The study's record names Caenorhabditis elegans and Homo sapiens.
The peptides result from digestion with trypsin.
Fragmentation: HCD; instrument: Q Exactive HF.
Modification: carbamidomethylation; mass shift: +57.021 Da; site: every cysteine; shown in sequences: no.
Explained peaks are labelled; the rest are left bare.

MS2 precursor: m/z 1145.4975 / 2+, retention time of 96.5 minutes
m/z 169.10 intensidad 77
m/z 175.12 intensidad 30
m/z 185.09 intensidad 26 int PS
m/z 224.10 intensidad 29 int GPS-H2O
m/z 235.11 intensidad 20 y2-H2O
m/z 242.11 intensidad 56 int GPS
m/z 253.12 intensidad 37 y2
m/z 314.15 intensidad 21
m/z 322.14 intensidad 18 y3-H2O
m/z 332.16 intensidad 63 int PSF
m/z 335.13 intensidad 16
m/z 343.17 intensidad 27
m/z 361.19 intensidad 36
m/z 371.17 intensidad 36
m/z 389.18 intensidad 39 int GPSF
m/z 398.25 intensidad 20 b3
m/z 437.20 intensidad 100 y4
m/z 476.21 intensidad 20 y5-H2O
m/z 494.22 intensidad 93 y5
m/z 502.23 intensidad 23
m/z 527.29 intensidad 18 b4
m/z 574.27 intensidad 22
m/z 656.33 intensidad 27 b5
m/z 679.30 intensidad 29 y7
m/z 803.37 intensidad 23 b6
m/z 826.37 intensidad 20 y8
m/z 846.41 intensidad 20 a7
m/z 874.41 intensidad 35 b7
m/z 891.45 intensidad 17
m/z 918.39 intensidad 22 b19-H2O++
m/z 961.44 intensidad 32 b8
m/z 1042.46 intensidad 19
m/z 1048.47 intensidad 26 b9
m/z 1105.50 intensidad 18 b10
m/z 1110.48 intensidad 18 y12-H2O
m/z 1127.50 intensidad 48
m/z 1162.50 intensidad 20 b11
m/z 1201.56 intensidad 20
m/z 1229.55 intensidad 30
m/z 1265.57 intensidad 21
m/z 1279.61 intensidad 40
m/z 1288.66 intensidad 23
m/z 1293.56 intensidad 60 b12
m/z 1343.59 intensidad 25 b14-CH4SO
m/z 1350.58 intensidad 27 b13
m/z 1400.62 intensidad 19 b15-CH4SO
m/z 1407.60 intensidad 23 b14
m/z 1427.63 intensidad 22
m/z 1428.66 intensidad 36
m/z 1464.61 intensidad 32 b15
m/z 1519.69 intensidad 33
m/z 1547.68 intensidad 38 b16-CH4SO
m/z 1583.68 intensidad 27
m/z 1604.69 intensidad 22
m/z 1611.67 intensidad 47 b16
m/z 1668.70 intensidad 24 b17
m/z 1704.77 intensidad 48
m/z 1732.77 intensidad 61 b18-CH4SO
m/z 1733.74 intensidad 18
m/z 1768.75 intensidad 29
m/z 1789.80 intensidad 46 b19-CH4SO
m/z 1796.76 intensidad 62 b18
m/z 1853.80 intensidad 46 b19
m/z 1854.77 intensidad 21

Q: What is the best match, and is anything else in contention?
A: RLQEEM[Oxidation]ASSGGMGGGFGQGPSFS [confident]

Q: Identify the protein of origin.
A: Mitochondrial import inner membrane translocase subunit tim-13 (tin-13, O45319, Caenorhabditis elegans), residues 86 to 108.

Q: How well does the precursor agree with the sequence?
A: The m/z calculates to 1145.4968, so the error is +0.6 ppm.